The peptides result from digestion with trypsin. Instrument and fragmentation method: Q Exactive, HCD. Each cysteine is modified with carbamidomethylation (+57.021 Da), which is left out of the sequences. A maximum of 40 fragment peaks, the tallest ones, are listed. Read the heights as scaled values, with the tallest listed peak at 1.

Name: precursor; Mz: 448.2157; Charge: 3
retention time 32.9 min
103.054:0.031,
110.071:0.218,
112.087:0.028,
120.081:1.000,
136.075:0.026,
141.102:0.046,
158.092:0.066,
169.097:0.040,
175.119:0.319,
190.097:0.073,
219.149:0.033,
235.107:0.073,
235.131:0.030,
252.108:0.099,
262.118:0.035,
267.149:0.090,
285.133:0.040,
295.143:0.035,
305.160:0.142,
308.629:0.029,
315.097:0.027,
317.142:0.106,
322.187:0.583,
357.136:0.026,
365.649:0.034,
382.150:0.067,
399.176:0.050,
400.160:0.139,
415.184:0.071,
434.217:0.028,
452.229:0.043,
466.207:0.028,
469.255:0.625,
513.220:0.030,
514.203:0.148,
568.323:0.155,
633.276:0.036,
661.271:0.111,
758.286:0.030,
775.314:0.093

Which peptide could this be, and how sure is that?
DFHNFNVFFR, 99%

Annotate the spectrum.
120.08 -> imm(F), 469.26 -> y3, 322.19 -> y2, 175.12 -> y1, 110.07 -> imm(H), 568.32 -> y4, 514.20 -> b4, 305.16 -> y2-NH3, 400.16 -> b3, 661.27 -> b5, 252.11 -> int. HN, 775.31 -> b6, 267.15 -> int. FF-CO, 235.11 -> a2, 382.15 -> b3-H2O, 158.09 -> y1-NH3, 399.18 -> int. FHN, 452.23 -> y3-NH3, 285.13 -> int. FH, 633.28 -> a5, 262.12 -> int. NF, 295.14 -> int. FF, 758.29 -> b6-NH3, 235.13 -> y3²⁺, 513.22 -> int. HNFN, 112.09 -> imm(R-NH3)

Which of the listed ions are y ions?
y1, y2, y3 and y4.

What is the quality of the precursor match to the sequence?
The m/z calculates to 448.2158, so the error is -0.1 ppm.